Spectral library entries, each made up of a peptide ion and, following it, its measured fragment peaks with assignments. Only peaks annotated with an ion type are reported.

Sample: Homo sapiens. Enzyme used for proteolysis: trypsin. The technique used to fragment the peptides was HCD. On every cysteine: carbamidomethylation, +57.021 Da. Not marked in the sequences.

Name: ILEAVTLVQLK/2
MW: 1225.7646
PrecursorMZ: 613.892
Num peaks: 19
129.103 8 y1-H2O
147.113 7 y1
187.144 3 int. TL-CO
199.181 100 a2
201.087 6 int. EA
215.139 8 int. TL
227.176 49 b2
228.135 4 int. VQ
243.135 10 int. LE
314.171 6 int. LEA
356.219 12 b3
371.233 4 y3-NH3
388.255 10 y3
427.253 3 b4
487.323 9 y4
600.409 6 y5
701.457 20 y6
800.521 12 y7
871.567 16 y8
Assignment confidence: 99%

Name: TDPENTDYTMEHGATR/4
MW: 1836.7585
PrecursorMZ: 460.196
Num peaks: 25
110.071 27 H immonium
129.066 38 int. GA
136.076 93 Y immonium
189.087 64 a2
199.107 50 int. PE-CO
217.082 90 b2
227.102 69 int. PE
258.156 96 y2-H2O
271.145 68 y5^2
341.145 57 int. PEN
386.213 29 y4-H2O
401.188 54 y7^2
404.225 90 y4
442.706 27 y8-H2O^2
451.710 100 y8^2
523.274 25 y5-H2O
524.233 37 y9-H2O^2
533.242 73 y9^2
539.212 25 b5-H2O
541.285 70 y5
557.223 56 b5
590.753 27 y10^2
670.327 57 y6
801.361 47 y7
902.408 24 y8
Assignment confidence: 99%

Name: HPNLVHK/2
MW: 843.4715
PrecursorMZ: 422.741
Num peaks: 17
110.071 100 H immonium
129.102 22 y1-H2O
130.086 9 y1-NH3
147.112 10 y1
235.118 12 b2
266.160 12 y2-H2O
284.170 14 y2
325.186 10 int. PNL
331.149 7 b3-H2O
354.212 6 y6^2
413.736 9 precursor-H2O^2
533.317 8 a5
543.302 10 b5-H2O
561.312 18 b5
610.365 5 y5
698.371 5 b6
707.417 25 y6
Assignment confidence: 95%

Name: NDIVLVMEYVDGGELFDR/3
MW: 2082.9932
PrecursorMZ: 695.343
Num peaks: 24
136.076 58 Y immonium
175.120 21 y1
213.160 14 int. IV
230.078 34 b2
235.145 5 int. YV-CO
261.091 16 int. ME
263.139 3 int. YV
290.147 6 y2
343.163 41 b3
360.158 4 int. VME
424.156 7 int. MEY
437.217 14 y3
442.232 31 b4
550.302 23 y4
555.314 20 b5
654.383 17 b6
736.363 18 y6
785.435 6 b7
793.387 59 y7
908.416 100 y8
914.465 16 b8
1007.485 28 y9
1170.553 17 y10
1299.589 5 y11
Assignment confidence: 99%